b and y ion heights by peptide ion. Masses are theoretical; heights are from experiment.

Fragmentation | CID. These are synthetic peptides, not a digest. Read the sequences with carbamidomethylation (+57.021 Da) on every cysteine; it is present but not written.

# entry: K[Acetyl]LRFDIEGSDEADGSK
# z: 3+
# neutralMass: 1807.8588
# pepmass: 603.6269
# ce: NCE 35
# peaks
mz: 234.145 int: 0.010 ann: y2
mz: 284.197 int: 0.020 ann: b2
mz: 291.166 int: 0.080 ann: y3
mz: 303.640 int: 0.010 ann: y6++
mz: 351.700 int: 0.140 ann: b5++
mz: 361.154 int: 0.040 ann: y7++
mz: 404.670 int: 0.060 ann: y8++
mz: 406.193 int: 0.100 ann: y4
mz: 408.242 int: 0.290 ann: b6++
mz: 433.180 int: 0.180 ann: y9++
mz: 440.298 int: 0.030 ann: b3
mz: 472.764 int: 1.000 ann: b7++
mz: 477.230 int: 0.220 ann: y5
mz: 497.702 int: 0.210 ann: y10++
mz: 501.274 int: 0.270 ann: b8++
mz: 544.790 int: 0.310 ann: b9++
mz: 554.244 int: 0.040 ann: y11++
mz: 587.366 int: 0.030 ann: b4
mz: 606.273 int: 0.020 ann: y6
mz: 666.825 int: 0.140 ann: b11++
mz: 685.291 int: 0.020 ann: y13++
mz: 702.393 int: 0.300 ann: b5
mz: 721.300 int: 0.320 ann: y7
mz: 759.857 int: 0.100 ann: b13++
mz: 763.342 int: 0.050 ann: y14++
mz: 788.368 int: 0.080 ann: b14++
mz: 808.332 int: 0.190 ann: y8
mz: 815.477 int: 0.420 ann: b6
mz: 819.884 int: 0.040 ann: y15++
mz: 831.884 int: 0.090 ann: b15++
mz: 865.353 int: 0.740 ann: y9
mz: 944.520 int: 0.300 ann: b7
mz: 994.396 int: 0.180 ann: y10
mz: 1001.541 int: 0.040 ann: b8
mz: 1088.573 int: 0.020 ann: b9

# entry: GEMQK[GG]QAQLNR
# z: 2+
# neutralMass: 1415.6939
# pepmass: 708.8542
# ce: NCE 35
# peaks
mz: 289.162 int: 0.250 ann: y2
mz: 318.112 int: 0.050 ann: b3
mz: 402.246 int: 0.570 ann: y3
mz: 446.170 int: 0.070 ann: b4
mz: 486.273 int: 0.070 ann: y7++
mz: 530.305 int: 0.720 ann: y4
mz: 550.302 int: 0.150 ann: y8++
mz: 601.342 int: 0.810 ann: y5
mz: 615.822 int: 1.000 ann: y9++
mz: 621.798 int: 0.010 ann: b10++
mz: 680.344 int: 0.190 ann: y10++
mz: 688.308 int: 0.390 ann: b5
mz: 729.400 int: 0.690 ann: y6
mz: 816.367 int: 0.260 ann: b6
mz: 887.404 int: 0.360 ann: b7
mz: 971.538 int: 0.490 ann: y7
mz: 1015.463 int: 0.350 ann: b8
mz: 1099.597 int: 0.090 ann: y8
mz: 1128.547 int: 0.350 ann: b9
mz: 1230.637 int: 0.020 ann: y9
mz: 1242.590 int: 0.190 ann: b10

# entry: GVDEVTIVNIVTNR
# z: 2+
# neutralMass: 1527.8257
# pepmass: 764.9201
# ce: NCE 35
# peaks
mz: 272.124 int: 0.051 ann: b3
mz: 289.162 int: 0.089 ann: y2
mz: 390.210 int: 0.456 ann: y3
mz: 401.167 int: 0.076 ann: b4
mz: 408.240 int: 0.025 ann: y7++
mz: 464.782 int: 0.025 ann: y8++
mz: 489.278 int: 0.519 ann: y4
mz: 500.235 int: 0.190 ann: b5
mz: 515.306 int: 0.063 ann: y9++
mz: 564.840 int: 0.038 ann: y10++
mz: 601.283 int: 0.152 ann: b6
mz: 602.362 int: 0.177 ann: y5
mz: 629.362 int: 0.165 ann: y11++
mz: 686.875 int: 0.089 ann: y12++
mz: 714.367 int: 0.392 ann: b7
mz: 716.405 int: 0.937 ann: y6
mz: 736.409 int: 0.443 ann: y13++
mz: 813.435 int: 0.342 ann: b8
mz: 815.473 int: 1.000 ann: y7
mz: 927.478 int: 0.114 ann: b9
mz: 928.557 int: 0.304 ann: y8
mz: 1029.605 int: 0.646 ann: y9
mz: 1040.562 int: 0.304 ann: b10
mz: 1128.674 int: 0.089 ann: y10
mz: 1139.631 int: 0.443 ann: b11
mz: 1240.678 int: 0.152 ann: b12
mz: 1354.721 int: 0.063 ann: b13
mz: 1372.743 int: 0.013 ann: y12

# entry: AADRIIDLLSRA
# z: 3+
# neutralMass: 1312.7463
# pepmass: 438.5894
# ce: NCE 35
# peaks
mz: 143.081 int: 0.030 ann: b2
mz: 223.640 int: 0.070 ann: y4++
mz: 246.156 int: 0.060 ann: y2
mz: 264.150 int: 0.020 ann: b5++
mz: 280.182 int: 0.150 ann: y5++
mz: 320.692 int: 0.350 ann: b6++
mz: 333.188 int: 1.000 ann: y3
mz: 337.695 int: 0.090 ann: y6++
mz: 378.206 int: 0.330 ann: b7++
mz: 394.237 int: 0.080 ann: y7++
mz: 414.210 int: 0.050 ann: b4
mz: 446.272 int: 0.750 ann: y4
mz: 491.290 int: 0.330 ann: b9++
mz: 527.294 int: 0.160 ann: b5
mz: 528.830 int: 0.040 ann: y9++
mz: 534.806 int: 0.130 ann: b10++
mz: 559.356 int: 0.190 ann: y5
mz: 586.343 int: 0.430 ann: y10++
mz: 612.857 int: 0.090 ann: b11++
mz: 621.862 int: 0.050 ann: y11++
mz: 640.378 int: 0.190 ann: b6
mz: 674.383 int: 0.390 ann: y6
mz: 755.405 int: 0.380 ann: b7
mz: 868.489 int: 0.230 ann: b8

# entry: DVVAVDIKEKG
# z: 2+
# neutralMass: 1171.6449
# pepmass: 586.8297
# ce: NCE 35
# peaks
mz: 204.134 int: 0.040 ann: y2
mz: 215.103 int: 0.330 ann: b2
mz: 314.171 int: 0.360 ann: b3
mz: 333.177 int: 0.050 ann: y3
mz: 385.208 int: 0.470 ann: b4
mz: 394.729 int: 0.100 ann: y7++
mz: 430.248 int: 0.140 ann: y8++
mz: 461.272 int: 0.130 ann: y4
mz: 479.782 int: 1.000 ann: y9++
mz: 484.277 int: 0.140 ann: b5
mz: 485.266 int: 0.020 ann: b9++
mz: 529.316 int: 0.100 ann: y10++
mz: 549.314 int: 0.030 ann: b10++
mz: 574.356 int: 0.330 ann: y5
mz: 599.304 int: 0.050 ann: b6
mz: 689.383 int: 0.550 ann: y6
mz: 712.388 int: 0.080 ann: b7
mz: 788.451 int: 0.500 ann: y7
mz: 859.488 int: 0.700 ann: y8
mz: 958.557 int: 0.220 ann: y9
mz: 969.525 int: 0.100 ann: b9

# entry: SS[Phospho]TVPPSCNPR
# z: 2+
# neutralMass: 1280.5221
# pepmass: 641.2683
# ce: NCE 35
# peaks
mz: 272.172 int: 0.030 ann: y2
mz: 356.085 int: 0.150 ann: b3
mz: 365.669 int: 0.020 ann: y6++
mz: 386.215 int: 0.020 ann: y3
mz: 414.195 int: 0.600 ann: y7++
mz: 455.154 int: 0.280 ann: b4
mz: 514.253 int: 0.010 ann: y9++
mz: 546.245 int: 0.040 ann: y4
mz: 552.207 int: 0.090 ann: b5
mz: 597.752 int: 0.070 ann: y10++
mz: 633.277 int: 0.600 ann: y5
mz: 730.330 int: 0.050 ann: y6
mz: 736.291 int: 0.010 ann: b7
mz: 827.383 int: 1.000 ann: y7
mz: 896.322 int: 0.010 ann: b8
mz: 926.451 int: 0.180 ann: y8
mz: 1010.365 int: 0.010 ann: b9
mz: 1107.418 int: 0.020 ann: b10
mz: 1194.497 int: 0.020 ann: y10

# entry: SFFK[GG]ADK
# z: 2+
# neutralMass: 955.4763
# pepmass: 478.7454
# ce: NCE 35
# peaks
mz: 147.113 int: 0.040 ann: y1
mz: 235.108 int: 0.420 ann: b2
mz: 262.140 int: 0.080 ann: y2
mz: 288.161 int: 0.010 ann: y4++
mz: 333.177 int: 0.110 ann: y3
mz: 361.695 int: 0.270 ann: y5++
mz: 382.176 int: 0.030 ann: b3
mz: 405.693 int: 0.010 ann: b6++
mz: 435.229 int: 0.120 ann: y6++
mz: 575.315 int: 0.210 ann: y4
mz: 624.314 int: 0.060 ann: b4
mz: 695.351 int: 0.050 ann: b5
mz: 722.383 int: 1.000 ann: y5
mz: 810.378 int: 0.090 ann: b6

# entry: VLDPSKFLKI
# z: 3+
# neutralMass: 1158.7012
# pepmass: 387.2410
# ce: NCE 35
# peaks
mz: 132.102 int: 0.010 ann: y1
mz: 213.160 int: 0.190 ann: b2
mz: 260.197 int: 0.030 ann: y2
mz: 324.726 int: 0.010 ann: y5++
mz: 328.187 int: 0.300 ann: b3
mz: 368.242 int: 0.020 ann: y6++
mz: 373.281 int: 0.010 ann: y3
mz: 416.768 int: 0.890 ann: y7++
mz: 474.282 int: 1.000 ann: y8++
mz: 514.811 int: 0.010 ann: b9++
mz: 520.349 int: 0.030 ann: y4
mz: 530.824 int: 0.600 ann: y9++
mz: 832.529 int: 0.010 ann: y7

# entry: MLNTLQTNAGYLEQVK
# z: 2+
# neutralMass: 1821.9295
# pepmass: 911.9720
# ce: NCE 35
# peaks
mz: 359.175 int: 0.050 ann: b3
mz: 374.240 int: 0.090 ann: y3
mz: 460.222 int: 0.110 ann: b4
mz: 503.282 int: 0.210 ann: y4
mz: 511.269 int: 0.020 ann: y9++
mz: 573.307 int: 0.190 ann: b5
mz: 616.366 int: 0.330 ann: y5
mz: 682.364 int: 0.020 ann: y12++
mz: 701.365 int: 0.110 ann: b6
mz: 732.888 int: 0.020 ann: y13++
mz: 779.430 int: 0.180 ann: y6
mz: 789.910 int: 0.160 ann: y14++
mz: 802.413 int: 0.080 ann: b7
mz: 836.451 int: 0.650 ann: y7
mz: 846.452 int: 0.040 ann: y15++
mz: 987.493 int: 0.160 ann: b9
mz: 1021.531 int: 0.470 ann: y9
mz: 1044.514 int: 0.040 ann: b10
mz: 1122.579 int: 0.880 ann: y10
mz: 1207.578 int: 0.110 ann: b11
mz: 1250.638 int: 1.000 ann: y11
mz: 1320.662 int: 0.100 ann: b12
mz: 1363.722 int: 0.200 ann: y12
mz: 1449.704 int: 0.090 ann: b13
mz: 1464.769 int: 0.120 ann: y13
mz: 1577.763 int: 0.050 ann: b14
mz: 1578.812 int: 0.070 ann: y14
mz: 1676.831 int: 0.090 ann: b15

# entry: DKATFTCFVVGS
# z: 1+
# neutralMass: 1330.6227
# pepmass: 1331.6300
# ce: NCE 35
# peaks
mz: 508.277 int: 0.010 ann: y5
mz: 563.282 int: 0.020 ann: b5
mz: 664.330 int: 0.040 ann: b6
mz: 769.355 int: 0.010 ann: y7
mz: 824.361 int: 0.050 ann: b7
mz: 971.429 int: 0.140 ann: b8
mz: 1017.471 int: 0.010 ann: y9
mz: 1070.498 int: 0.550 ann: b9
mz: 1088.508 int: 0.010 ann: y10
mz: 1169.566 int: 1.000 ann: b10
mz: 1216.603 int: 0.140 ann: y11
mz: 1226.587 int: 0.310 ann: b11

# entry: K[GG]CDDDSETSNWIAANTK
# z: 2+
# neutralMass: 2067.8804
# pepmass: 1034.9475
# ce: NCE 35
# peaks
mz: 362.203 int: 0.130 ann: y3
mz: 403.176 int: 0.090 ann: b2
mz: 433.241 int: 0.280 ann: y4
mz: 459.246 int: 0.020 ann: y8++
mz: 504.278 int: 1.000 ann: y5
mz: 518.203 int: 0.110 ann: b3
mz: 553.285 int: 0.010 ann: y10++
mz: 617.362 int: 0.480 ann: y6
mz: 617.807 int: 0.040 ann: y11++
mz: 633.230 int: 0.200 ann: b4
mz: 633.731 int: 0.060 ann: b10++
mz: 726.770 int: 0.030 ann: b11++
mz: 748.257 int: 0.460 ann: b5
mz: 783.312 int: 0.020 ann: b12++
mz: 803.441 int: 0.440 ann: y7
mz: 818.831 int: 0.030 ann: b13++
mz: 833.863 int: 0.020 ann: y15++
mz: 835.289 int: 0.120 ann: b6
mz: 854.349 int: 0.020 ann: b14++
mz: 911.371 int: 0.030 ann: b15++
mz: 913.879 int: 0.040 ann: y16++
mz: 917.484 int: 0.330 ann: y8
mz: 961.895 int: 0.090 ann: b16++
mz: 964.331 int: 0.400 ann: b7
mz: 1004.516 int: 0.510 ann: y9
mz: 1065.379 int: 0.190 ann: b8
mz: 1105.564 int: 0.660 ann: y10
mz: 1152.411 int: 0.130 ann: b9
mz: 1234.606 int: 0.260 ann: y11
mz: 1266.454 int: 0.150 ann: b10
mz: 1321.638 int: 0.750 ann: y12
mz: 1436.665 int: 0.410 ann: y13
mz: 1452.533 int: 0.420 ann: b11
mz: 1551.692 int: 0.250 ann: y14
mz: 1565.617 int: 0.860 ann: b12
mz: 1636.654 int: 0.350 ann: b13
mz: 1666.719 int: 0.340 ann: y15
mz: 1707.692 int: 0.370 ann: b14
mz: 1821.734 int: 0.100 ann: b15
mz: 1826.750 int: 0.040 ann: y16

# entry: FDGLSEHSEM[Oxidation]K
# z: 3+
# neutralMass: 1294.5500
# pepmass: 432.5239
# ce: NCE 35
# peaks
mz: 263.103 int: 0.140 ann: b2
mz: 294.148 int: 0.030 ann: y2
mz: 320.124 int: 0.020 ann: b3
mz: 324.145 int: 0.040 ann: y5++
mz: 388.666 int: 0.020 ann: y6++
mz: 423.191 int: 0.030 ann: y3
mz: 488.724 int: 0.020 ann: y8++
mz: 501.712 int: 0.020 ann: b9++
mz: 510.223 int: 0.020 ann: y4
mz: 517.235 int: 1.000 ann: y9++
mz: 575.229 int: 0.370 ann: b10++
mz: 647.282 int: 0.010 ann: y5

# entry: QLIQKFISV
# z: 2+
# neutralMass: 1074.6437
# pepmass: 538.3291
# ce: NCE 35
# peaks
mz: 205.118 int: 1.000 ann: y2
mz: 242.150 int: 0.304 ann: b2
mz: 318.202 int: 0.098 ann: y3
mz: 355.234 int: 0.217 ann: b3
mz: 361.216 int: 0.076 ann: y6++
mz: 379.732 int: 0.033 ann: b6++
mz: 417.758 int: 0.185 ann: y7++
mz: 436.274 int: 0.120 ann: b7++
mz: 465.271 int: 0.196 ann: y4
mz: 474.300 int: 0.022 ann: y8++
mz: 479.790 int: 0.250 ann: b8++
mz: 483.293 int: 0.109 ann: b4
mz: 593.366 int: 0.554 ann: y5
mz: 611.388 int: 0.033 ann: b5
mz: 721.424 int: 0.543 ann: y6
mz: 758.456 int: 0.109 ann: b6
mz: 834.508 int: 0.457 ann: y7
mz: 871.540 int: 0.772 ann: b7
mz: 958.572 int: 0.043 ann: b8